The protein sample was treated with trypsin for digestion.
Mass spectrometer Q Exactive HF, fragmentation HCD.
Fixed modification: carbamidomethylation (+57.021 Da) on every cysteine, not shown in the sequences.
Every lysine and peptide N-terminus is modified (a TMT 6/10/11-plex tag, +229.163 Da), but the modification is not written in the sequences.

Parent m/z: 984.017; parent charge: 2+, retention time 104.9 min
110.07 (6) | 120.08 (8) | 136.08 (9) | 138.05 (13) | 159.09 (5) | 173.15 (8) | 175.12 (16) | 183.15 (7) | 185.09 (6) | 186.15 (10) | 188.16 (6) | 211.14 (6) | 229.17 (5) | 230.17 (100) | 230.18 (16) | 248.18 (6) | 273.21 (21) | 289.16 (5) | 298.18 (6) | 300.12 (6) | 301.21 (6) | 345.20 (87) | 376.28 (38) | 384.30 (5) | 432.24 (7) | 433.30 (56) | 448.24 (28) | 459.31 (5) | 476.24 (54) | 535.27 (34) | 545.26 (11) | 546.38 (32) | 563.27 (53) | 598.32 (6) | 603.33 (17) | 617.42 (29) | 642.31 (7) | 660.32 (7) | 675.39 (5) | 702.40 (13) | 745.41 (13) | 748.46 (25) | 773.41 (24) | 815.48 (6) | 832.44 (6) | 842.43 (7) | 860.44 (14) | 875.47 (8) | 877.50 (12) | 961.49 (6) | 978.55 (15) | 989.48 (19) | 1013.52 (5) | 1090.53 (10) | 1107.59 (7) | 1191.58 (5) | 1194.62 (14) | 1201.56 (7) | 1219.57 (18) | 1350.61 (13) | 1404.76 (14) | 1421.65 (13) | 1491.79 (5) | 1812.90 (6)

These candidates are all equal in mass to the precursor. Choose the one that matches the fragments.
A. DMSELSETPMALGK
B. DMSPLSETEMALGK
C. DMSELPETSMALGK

(B)
Matched b and y ions: 13 for A, 22 for B and 13 for C.

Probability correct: 0.99
Labelled peaks: y1 = 376.28, y2 = 433.30, y3 = 546.38, y4 = 617.42, y5 = 748.46, y6 = 877.50, y7 = 978.55, y8 = 1107.59, y9 = 1194.62, y11 = 1404.76, y12 = 1491.79, b1 = 345.20, b2 = 476.24, b3 = 563.27, b4 = 660.32, b5 = 773.41, b6 = 860.44, b7 = 989.48, b8 = 1090.53, b9 = 1219.57, b10 = 1350.61, b11 = 1421.65, b3-H2O = 545.26, b4-H2O = 642.31, b6-H2O = 842.43, b9-H2O = 1201.56, a2 = 448.24, a3 = 535.27, a5 = 745.41, a6 = 832.44, a7 = 961.49, a9 = 1191.58, int PL-CO = 183.15, int SP = 185.09, int PL = 211.14, int SPL = 298.18, cleaved tag = 230.17